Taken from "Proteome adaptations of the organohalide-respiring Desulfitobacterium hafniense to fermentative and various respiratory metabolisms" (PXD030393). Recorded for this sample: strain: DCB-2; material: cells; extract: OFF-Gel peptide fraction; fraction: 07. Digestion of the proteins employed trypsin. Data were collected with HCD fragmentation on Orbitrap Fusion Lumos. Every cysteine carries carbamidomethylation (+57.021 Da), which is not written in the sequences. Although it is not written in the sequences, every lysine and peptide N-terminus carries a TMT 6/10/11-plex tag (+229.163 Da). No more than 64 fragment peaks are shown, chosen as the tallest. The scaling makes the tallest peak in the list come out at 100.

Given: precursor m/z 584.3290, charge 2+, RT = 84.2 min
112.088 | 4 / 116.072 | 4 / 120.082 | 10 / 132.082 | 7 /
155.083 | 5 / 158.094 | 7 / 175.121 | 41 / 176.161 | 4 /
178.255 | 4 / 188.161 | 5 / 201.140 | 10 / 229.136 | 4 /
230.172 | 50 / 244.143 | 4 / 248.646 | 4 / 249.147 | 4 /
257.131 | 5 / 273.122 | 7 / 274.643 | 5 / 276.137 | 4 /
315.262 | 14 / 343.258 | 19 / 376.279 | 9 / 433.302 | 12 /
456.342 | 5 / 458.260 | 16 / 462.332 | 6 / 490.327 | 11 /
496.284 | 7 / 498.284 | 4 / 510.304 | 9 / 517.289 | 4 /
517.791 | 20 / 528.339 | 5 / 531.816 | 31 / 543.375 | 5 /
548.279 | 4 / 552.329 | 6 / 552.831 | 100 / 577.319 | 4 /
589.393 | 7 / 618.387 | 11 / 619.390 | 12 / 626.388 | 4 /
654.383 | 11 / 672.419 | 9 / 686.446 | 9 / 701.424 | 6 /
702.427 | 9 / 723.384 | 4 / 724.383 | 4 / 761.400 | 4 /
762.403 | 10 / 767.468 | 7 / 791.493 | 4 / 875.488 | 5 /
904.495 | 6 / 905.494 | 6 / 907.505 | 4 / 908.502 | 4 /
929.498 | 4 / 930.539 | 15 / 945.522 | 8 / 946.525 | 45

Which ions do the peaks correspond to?
112.09 = imm. R-NH3, 120.08 = imm. F, 158.09 = y1-NH3, 175.12 = y1, 230.17 = intact tag, 273.12 = y2-NH3, 315.26 = a1, 343.26 = b1, 462.33 = a2, 490.33 = b2, 618.39 = b3

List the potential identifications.
LFQM(ox)LDR
Est. probability: 90%
Alternatives: none found

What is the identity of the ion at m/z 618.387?
At m/z 618.387 the ion is b3, which denotes the first 3 residues (LFQ), charge 1+.

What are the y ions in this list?
y1.

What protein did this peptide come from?
Transcriptional regulator, Crp/Fnr family (Dhaf_0714, B8FVZ2), residues 197 to 203.

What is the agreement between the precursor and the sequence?
Taking 584.3233 as the calculated m/z, the error equals +9.7 ppm.